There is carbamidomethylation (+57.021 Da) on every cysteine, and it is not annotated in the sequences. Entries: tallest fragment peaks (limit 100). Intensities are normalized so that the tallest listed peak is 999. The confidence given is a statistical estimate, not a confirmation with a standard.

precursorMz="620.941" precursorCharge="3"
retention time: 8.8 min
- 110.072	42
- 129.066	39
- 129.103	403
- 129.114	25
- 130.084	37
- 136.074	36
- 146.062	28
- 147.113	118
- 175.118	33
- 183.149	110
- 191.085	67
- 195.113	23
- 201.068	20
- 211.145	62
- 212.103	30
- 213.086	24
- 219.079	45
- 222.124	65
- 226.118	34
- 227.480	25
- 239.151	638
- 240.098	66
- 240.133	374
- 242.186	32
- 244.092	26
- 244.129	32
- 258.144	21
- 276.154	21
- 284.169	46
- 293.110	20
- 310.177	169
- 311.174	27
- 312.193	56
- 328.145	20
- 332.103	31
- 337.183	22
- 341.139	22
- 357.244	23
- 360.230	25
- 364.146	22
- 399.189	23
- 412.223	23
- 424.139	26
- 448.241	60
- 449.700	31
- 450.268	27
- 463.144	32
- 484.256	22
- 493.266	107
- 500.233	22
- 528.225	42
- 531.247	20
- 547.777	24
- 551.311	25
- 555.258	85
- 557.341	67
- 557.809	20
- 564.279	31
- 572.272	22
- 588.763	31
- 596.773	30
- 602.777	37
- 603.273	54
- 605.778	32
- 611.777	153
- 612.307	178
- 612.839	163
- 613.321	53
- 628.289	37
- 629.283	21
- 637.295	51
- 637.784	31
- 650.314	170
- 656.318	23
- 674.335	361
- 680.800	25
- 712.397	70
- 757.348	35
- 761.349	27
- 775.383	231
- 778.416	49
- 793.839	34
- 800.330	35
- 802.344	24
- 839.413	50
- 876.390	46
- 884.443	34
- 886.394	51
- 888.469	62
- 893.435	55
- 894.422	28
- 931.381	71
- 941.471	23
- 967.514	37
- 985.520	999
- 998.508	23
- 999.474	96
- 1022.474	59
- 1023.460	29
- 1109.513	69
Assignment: EQQDSPDGKDSFQDHK
Est. probability: 90%
Runners-up: none found
Modifications: none
Formula: C76H113N23O32
Monoisotopic mass: 1859.7922 Da
Intensity explained: 19%
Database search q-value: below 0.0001
From protein: Alpha-2-antiplasmin (SERPINF2, P28800)
Protein's organism: Bos taurus
Measured neutral mass: 1859.801 Da
Residues whose order the peaks leave open: E1-Q2, Q3-D4, G8-K9, F12-Q13
Interpreted peaks:
y1	147.113
y2	284.169
y3	399.189
y5	674.335
y6	761.349
y7	876.390
y9^2	531.247
y10^2	588.763
y11^2	637.295
y12^2	680.800
y14^2	802.344
y1-H2O	129.103
y1-NH3	130.084
y5-H2O	656.318
y11-H2O^2	628.289
y14-NH3^2	793.839
b2-H2O	240.098
immonium H	110.072

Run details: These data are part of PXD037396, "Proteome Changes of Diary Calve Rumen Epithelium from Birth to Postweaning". Origin (species): Bos taurus. Recorded for this sample: strain: Holstein; material: rumen epithelium. Cleaved with trypsin. Fragmentation: HCD; instrument: Q Exactive HF.